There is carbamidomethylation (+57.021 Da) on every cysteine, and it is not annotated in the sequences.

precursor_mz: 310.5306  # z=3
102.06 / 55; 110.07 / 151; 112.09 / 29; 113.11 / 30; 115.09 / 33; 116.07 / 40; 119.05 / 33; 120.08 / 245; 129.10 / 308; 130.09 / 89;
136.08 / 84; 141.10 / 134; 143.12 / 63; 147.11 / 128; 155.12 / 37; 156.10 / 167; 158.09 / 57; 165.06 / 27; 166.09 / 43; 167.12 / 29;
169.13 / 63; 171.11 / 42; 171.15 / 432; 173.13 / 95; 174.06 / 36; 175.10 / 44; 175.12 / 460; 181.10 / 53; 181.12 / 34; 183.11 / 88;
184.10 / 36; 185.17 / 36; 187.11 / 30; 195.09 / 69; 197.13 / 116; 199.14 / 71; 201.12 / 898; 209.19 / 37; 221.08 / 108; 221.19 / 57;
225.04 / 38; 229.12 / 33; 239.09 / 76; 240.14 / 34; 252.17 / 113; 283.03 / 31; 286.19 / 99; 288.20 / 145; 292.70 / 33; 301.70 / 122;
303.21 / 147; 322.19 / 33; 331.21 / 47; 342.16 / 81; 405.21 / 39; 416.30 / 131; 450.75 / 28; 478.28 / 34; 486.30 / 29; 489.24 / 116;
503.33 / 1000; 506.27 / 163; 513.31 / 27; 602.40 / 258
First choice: DIVVSIKR [0.99]
Modified residues: none | Molecular formula: C41H76N12O12 | Intensity explained: 53% | Cleavages seen: 6 of 7 | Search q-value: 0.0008 | From protein: Methyl-accepting chemotaxis protein (VC_0098, Q9KVP3) | Precursor neutral mass: 928.570 Da | Residues the ladder does not order: D1-I2
Peak assignments: y1 175.12, y2 303.21, y3 416.30, y4 503.33, y4++ 252.17, y5 602.40, y5++ 301.70, b2 229.12, y1-NH3 158.09, y2-NH3 286.19, y4-NH3 486.30, y5-H2O++ 292.70, a2 201.12, int. VV-CO 171.15, int. VS 187.11, int. VV 199.14, imm. R-NH3 112.09

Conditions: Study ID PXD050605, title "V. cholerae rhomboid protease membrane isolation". The analysed material came from Vibrio cholerae O1 biovar El Tor str. N16961. Cells lysed by French Press, membranes pelleted by ultracentrifugation, SDS-PAGE gel cut into 10 bands, in-gel trypsin digestion, nanoLC-MS/MS on Orbitrap Fusion Lumos, data-dependent acquisition. The sample: strain: N16961; material: membrane fraction; fraction: gel band 10. Digestion was done with trypsin. Instrument used: Orbitrap Fusion Lumos.